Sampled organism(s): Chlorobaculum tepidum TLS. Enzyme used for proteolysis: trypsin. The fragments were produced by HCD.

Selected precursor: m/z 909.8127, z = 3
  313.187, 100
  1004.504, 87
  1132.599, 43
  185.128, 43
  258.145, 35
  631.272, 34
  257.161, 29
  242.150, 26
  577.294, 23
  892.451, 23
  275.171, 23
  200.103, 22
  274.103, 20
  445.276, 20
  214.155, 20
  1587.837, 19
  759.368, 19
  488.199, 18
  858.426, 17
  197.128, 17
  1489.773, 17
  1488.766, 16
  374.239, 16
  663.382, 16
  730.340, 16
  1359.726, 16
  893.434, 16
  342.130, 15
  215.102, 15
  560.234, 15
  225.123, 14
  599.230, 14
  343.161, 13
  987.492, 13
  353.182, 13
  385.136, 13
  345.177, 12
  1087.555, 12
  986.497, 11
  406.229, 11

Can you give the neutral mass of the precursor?
2726.416 Da = 3 × (m/z − 1.00728).

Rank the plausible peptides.
  LAQLQTGDVDVVENIKPEDFAAVQK [0.99]

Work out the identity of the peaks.
313.187  b3+
1004.504  y9+
1132.599  y10+
185.128  b2+
258.145  y2-NH3+
631.272  int(PEDFAA)
257.161  y2-H2O+
242.150  int(QL)
275.171  y2+
200.103  int(AQ)
274.103  int(TGD)
445.276  y4+
214.155  int(QL-CO)
1587.837  y14+
1489.773  y13+ M+1
1488.766  y13+
374.239  y3+
663.382  y6+
1359.726  y12+
342.130  int(PED)
215.102  int(DV)
560.234  int(PEDFA)
343.161  int(VEN)
1087.555  y20++
986.497  y9-H2O+